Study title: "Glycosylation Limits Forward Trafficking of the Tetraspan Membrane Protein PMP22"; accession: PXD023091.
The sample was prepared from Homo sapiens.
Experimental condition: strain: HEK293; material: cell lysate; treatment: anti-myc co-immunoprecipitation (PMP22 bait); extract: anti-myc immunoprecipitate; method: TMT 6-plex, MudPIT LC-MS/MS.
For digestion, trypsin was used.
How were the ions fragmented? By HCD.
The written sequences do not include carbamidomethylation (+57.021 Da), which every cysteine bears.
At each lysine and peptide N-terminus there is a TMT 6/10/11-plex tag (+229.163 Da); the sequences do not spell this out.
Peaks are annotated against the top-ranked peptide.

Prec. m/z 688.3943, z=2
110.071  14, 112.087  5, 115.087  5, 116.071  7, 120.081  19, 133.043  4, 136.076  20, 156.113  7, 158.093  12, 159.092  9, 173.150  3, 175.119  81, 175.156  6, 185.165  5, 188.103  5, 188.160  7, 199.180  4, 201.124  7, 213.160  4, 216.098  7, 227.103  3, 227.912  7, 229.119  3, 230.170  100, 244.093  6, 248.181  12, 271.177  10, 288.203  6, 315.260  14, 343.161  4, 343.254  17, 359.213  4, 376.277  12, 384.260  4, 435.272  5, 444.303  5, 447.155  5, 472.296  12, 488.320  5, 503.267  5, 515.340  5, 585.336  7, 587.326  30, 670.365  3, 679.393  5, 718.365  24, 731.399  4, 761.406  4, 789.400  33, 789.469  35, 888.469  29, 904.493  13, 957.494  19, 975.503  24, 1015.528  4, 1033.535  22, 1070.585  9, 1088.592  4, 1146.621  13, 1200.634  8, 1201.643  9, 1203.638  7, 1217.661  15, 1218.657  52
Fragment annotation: 175.119 is y1, 288.203 is y2, 488.320 is y4, 789.469 is y7, 904.493 is y8, 1033.535 is y9, 343.254 is b1, 472.296 is b2, 587.326 is b3, 718.365 is b4, 789.400 is b5, 888.469 is b6, 975.503 is b7, 1088.592 is b8, 158.093 is y1-NH3, 271.177 is y2-NH3, 384.260 is y3-NH3, 1015.528 is y9-H2O, 957.494 is b7-H2O, 1070.585 is b8-H2O, 315.260 is a1, 444.303 is a2, 761.406 is a5, 679.393 is parent-H2O^2+, 201.124 is int(SL), 447.155 is int(EDMA), 112.087 is immonium R-NH3, 230.170 is whole tag
Candidates: {"IEDMAVSLIR": "99%"}
Chemical formula: C57[13C]4H107N14[15N]O18S
Calculated mass: 1374.7744 Da
Explained intensity: 63%
Source protein: Zinc finger protein with KRAB and SCAN domains 8 (ZKSCAN8, Q15776)
Location: 222-231
Taxon: Homo sapiens
Stretches of unproven order: none